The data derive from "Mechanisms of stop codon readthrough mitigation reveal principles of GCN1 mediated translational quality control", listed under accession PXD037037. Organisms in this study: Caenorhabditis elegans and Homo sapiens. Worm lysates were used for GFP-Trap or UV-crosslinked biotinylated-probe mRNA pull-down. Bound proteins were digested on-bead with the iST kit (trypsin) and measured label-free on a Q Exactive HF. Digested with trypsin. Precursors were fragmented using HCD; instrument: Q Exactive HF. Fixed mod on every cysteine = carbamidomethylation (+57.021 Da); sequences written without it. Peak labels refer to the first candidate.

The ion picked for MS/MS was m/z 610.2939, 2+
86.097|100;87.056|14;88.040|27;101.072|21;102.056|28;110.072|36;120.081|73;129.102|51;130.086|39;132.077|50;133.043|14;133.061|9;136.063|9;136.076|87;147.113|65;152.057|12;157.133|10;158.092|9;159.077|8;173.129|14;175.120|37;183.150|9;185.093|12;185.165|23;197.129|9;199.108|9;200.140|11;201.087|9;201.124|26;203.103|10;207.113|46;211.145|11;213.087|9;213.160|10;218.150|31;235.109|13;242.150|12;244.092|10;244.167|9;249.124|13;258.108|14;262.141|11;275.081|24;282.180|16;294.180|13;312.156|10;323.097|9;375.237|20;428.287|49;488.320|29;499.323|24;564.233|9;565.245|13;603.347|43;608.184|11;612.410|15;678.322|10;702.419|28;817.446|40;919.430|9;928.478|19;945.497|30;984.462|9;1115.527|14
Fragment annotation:
ion	m/z
y1 +R	175.120
y3 +SL	375.237
y4 +L	488.320
y5 +D	603.347
y6 +V	702.419
y7 +D	817.446
y8 +Q	945.497
b2 +NC	275.081
y1-NH3	158.092
y8-NH3	928.478
a1	87.056
Imm-L/I	86.097
Imm-D	88.040
Imm-Q	101.072
Imm-C(cam)	133.043
ID: NCQDVDLSLR
Assignment confidence: 99%
Other possibilities: none
Formula: C48H82N16O19S
Precursor error: +5.7 ppm
Bond coverage: 7 of 9
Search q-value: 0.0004
Protein's organism: Caenorhabditis elegans
Precursor neutral mass: 1218.573 Da
Residues the ladder does not order: N1-C2, S8-L9